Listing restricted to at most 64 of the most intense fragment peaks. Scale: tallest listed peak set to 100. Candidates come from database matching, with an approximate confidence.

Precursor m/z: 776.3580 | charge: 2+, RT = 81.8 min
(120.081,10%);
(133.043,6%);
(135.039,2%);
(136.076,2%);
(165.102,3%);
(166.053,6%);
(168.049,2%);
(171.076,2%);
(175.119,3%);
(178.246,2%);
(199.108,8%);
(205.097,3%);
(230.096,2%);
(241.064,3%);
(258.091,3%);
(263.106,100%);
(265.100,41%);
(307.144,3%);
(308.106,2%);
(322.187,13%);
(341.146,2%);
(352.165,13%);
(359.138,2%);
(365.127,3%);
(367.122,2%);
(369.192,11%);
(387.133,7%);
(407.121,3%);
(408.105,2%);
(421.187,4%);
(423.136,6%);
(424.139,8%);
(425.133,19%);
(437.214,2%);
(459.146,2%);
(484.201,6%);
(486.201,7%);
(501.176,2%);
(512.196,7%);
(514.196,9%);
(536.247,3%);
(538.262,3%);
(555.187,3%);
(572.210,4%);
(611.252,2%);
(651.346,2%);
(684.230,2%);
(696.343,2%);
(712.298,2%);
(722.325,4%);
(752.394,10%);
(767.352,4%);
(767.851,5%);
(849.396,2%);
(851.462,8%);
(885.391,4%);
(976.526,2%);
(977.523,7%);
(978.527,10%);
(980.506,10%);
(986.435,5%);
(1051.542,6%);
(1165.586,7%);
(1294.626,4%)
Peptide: C[Carbamidomethyl]PENAEVTLTDFR (prob. 99%)
Chemical formula: C65H102N18O24S | Calculated mass: 1550.7035 Da | Explained intensity: 28% | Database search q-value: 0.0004 | Precursor neutral mass: 1550.701 Da | Order not fixed by the main ion series: none
Peaks accounted for:
mz,ion
175.119,y1+
322.187,y2+
437.214,y3+
538.262,y4+
651.346,y5+
752.394,y6+
851.462,y7+
980.506,y8+
1051.542,y9+
1165.586,y10+
1294.626,y11+
696.343,y12++
258.091,b2+
387.133,b3+
501.176,b4+
572.210,b5+
555.187,b5-NH3+
684.230,b6-NH3+
133.043,a1+
230.096,a2+
359.138,a3+
767.352,p-H2O++
767.851,p-NH3++
341.146,internal PEN
120.081,Imm-F

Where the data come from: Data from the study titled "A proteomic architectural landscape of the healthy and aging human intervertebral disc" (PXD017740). The biological material was derived from Homo sapiens. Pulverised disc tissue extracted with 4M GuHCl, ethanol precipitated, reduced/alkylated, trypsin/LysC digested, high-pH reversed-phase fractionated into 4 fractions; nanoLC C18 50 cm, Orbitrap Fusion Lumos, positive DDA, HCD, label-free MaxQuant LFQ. Sample conditions: material: intervertebral disc; extract: 4M guanidine hydrochloride extract, tryptic peptides; fraction: high pH reversed-phase fraction 2. The enzyme used for digestion was trypsin. Instrument = Orbitrap Fusion Lumos; fragmentation = HCD.